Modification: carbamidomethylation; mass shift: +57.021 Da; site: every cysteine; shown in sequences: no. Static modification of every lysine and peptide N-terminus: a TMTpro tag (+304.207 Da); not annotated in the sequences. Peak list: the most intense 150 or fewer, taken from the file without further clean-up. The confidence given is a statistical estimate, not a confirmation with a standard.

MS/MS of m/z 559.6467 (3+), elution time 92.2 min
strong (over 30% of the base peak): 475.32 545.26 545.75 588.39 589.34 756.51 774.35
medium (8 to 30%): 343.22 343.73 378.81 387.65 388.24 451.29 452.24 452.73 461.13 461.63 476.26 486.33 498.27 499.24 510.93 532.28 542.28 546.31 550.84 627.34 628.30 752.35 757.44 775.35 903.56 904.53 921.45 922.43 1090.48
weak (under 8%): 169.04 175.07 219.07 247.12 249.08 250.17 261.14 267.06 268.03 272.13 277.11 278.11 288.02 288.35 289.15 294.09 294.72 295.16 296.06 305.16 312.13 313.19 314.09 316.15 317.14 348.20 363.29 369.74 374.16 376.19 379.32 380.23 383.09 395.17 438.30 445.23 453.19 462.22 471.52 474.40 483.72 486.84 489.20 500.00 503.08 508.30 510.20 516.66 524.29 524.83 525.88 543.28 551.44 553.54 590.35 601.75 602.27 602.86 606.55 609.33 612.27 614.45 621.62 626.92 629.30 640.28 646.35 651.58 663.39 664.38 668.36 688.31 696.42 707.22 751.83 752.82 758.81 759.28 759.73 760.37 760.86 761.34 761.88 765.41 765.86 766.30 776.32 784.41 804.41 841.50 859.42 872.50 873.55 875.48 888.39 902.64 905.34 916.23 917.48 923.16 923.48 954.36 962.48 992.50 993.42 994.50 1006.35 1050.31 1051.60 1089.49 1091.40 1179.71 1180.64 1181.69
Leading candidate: AVLPAFFEWHR
Certainty: near certain
PTMs: only the fixed ones; Elemental formula: C76[13C]7H118N18[15N]2O17; Calculated mass: 1675.9159 Da; Share of listed intensity explained: 53%; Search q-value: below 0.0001; Source protein: Nucleoside phosphorylase domain-containing protein (KY5_7138, A0A291QKW7); Precursor neutral mass: 1675.918 Da
Ion assignments: 175.07 (y1) | 295.16 (y2-NH3) | 312.13 (y2) | 343.22 (b4++) | 376.19 (b1) | 378.81 (b5++ or y5-H2O++) | 387.65 (y5++) | 452.24 (b6++ or y6-H2O++) | 461.63 (y6++) | 475.32 (b2) | 476.26 (b2 isotope) | 498.27 (y3) | 545.75 (y8++) | 588.39 (b3) | 589.34 (b3 isotope) | 627.34 (y4) | 628.30 (y4 isotope) | 752.35 (b10++) | 756.51 (b5) | 757.44 (b5 isotope) | 774.35 (y5) | 903.56 (b6) | 904.53 (b6 isotope) | 921.45 (y6) | 992.50 (y7) | 1089.49 (y8) | 1179.71 (b8)

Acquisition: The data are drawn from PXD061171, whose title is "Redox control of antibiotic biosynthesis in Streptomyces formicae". The origin of the sample is Streptomyces formicae. Experimental condition: material: whole-cell biomass; medium: SFM agar; time: 5 days growth. Cleavage enzyme: trypsin. Run on Orbitrap Eclipse, fragmented with CID. Low-resolution MS/MS; allow 0.5 m/z on fragment masses.